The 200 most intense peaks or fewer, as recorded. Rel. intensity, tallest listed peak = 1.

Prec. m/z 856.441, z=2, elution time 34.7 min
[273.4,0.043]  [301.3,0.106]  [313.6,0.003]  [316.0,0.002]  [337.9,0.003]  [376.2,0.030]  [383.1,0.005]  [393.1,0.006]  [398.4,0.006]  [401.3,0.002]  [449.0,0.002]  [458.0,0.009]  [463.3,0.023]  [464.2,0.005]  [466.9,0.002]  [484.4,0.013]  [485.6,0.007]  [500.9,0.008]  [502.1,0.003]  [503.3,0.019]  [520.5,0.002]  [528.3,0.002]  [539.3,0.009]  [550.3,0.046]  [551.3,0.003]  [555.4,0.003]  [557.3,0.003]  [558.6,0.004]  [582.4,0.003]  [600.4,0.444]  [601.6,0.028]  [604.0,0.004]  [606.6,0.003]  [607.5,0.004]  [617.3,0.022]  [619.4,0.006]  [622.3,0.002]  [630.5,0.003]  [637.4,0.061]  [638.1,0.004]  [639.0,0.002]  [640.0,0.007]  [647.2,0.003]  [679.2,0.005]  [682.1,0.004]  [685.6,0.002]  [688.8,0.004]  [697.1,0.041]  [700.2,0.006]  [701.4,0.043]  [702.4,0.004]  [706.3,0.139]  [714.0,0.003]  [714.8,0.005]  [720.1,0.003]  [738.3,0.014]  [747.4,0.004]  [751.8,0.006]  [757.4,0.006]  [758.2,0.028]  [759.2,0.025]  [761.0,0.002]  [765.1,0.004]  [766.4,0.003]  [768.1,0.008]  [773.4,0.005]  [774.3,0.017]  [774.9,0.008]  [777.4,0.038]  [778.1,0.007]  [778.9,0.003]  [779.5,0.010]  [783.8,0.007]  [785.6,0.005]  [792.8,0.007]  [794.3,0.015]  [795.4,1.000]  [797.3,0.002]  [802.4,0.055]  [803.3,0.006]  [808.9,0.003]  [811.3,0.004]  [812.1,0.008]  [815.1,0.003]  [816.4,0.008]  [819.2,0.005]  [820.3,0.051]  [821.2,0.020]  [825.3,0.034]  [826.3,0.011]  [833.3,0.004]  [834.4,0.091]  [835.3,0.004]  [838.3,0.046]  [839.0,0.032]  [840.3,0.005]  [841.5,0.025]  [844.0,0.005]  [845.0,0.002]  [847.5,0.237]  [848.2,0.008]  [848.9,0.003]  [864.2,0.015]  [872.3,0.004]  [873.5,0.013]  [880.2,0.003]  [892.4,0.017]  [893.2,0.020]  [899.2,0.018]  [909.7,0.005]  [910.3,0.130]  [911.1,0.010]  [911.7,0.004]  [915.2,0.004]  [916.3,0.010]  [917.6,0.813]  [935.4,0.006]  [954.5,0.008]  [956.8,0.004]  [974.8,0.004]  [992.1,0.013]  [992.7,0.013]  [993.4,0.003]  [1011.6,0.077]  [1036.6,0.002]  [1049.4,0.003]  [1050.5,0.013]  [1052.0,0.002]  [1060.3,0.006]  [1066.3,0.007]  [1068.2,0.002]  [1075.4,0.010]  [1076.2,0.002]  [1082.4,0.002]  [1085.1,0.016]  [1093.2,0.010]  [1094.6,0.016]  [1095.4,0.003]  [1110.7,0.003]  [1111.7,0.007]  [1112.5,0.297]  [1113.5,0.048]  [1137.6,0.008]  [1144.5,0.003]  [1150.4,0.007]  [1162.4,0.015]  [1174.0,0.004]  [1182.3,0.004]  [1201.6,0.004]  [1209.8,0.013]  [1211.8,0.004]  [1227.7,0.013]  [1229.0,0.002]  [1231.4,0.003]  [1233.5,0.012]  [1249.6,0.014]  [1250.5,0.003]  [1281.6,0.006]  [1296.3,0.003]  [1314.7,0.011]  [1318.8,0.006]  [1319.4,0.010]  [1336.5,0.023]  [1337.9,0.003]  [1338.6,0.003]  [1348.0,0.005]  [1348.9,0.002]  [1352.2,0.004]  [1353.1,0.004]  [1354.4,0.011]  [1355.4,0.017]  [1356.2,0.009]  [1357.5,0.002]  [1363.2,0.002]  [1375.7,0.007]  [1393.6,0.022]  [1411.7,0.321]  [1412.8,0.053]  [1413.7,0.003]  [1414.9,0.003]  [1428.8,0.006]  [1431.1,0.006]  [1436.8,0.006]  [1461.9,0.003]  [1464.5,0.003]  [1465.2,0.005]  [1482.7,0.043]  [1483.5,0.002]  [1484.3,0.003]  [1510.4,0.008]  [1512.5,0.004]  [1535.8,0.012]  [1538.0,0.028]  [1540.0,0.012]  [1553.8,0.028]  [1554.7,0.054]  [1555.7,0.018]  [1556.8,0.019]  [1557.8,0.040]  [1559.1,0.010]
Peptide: [TMT6plex]-APSDTTN[Deamidated]GTSSSK[TMT6plex] 0.99
Monoisotopic mass: 1710.8678 Da | Backbone bonds with an ion: 9 of 12 | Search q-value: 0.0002 | Protein's organism: Mus musculus | Precursor neutral mass: 1710.867 Da
Annotation:
mz,ion
376.2,y1
463.3,y2
550.3,y3
637.4,y4
795.4,y6
910.3,y7
1011.6,y8
1112.5,y9
1411.7,y12
706.3,y12^2+
301.3,b1
600.4,b4
701.4,b5
802.4,b6
917.6,b7
1336.5,b12
777.4,y6-H2O
1393.6,y12-H2O
273.4,a1
847.5,parent-H2O^2+
464.2,y2 M+1
551.3,y3 M+1
601.6,b4 M+1
702.4,b5 M+1
803.3,b6 M+1
1113.5,y9 M+1
1412.8,y12 M+1

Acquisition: The sample derives from Mus musculus. Cleavage enzyme: trypsin. Fragmentation was done with CID. Fragments were measured at unit resolution, so match them within 0.5 m/z.